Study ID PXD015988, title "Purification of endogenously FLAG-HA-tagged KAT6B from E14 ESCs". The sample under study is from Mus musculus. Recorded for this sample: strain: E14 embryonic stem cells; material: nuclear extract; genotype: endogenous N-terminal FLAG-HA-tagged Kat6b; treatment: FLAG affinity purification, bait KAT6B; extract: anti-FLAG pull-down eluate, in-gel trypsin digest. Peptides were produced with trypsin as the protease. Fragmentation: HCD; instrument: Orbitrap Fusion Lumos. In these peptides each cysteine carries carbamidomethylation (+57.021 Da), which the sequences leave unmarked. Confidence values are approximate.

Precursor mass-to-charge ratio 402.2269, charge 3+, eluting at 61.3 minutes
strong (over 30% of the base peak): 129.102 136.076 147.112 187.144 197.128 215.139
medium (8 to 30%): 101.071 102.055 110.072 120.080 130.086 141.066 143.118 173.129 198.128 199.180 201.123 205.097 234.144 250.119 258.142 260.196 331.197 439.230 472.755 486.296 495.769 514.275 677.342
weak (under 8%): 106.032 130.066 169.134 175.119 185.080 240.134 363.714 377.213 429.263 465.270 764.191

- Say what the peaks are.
  175.119,y1
377.213,y3
514.275,y4
677.342,y5
439.230,y7 2+
495.769,y8 2+
215.139,b2
197.128,b2-H2O
187.144,a2
173.129,int LS-CO
201.123,int LS
110.072,H immonium
136.076,Y immonium

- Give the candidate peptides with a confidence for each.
    TLLSIYHTTR (0.99)

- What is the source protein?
  Zinc finger SWIM domain-containing protein 3 (Zswim3, Q8CFL8), residues 300 to 309.

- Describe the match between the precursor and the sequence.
  m/z calculated: 402.2277. Resulting error: -1.9 ppm.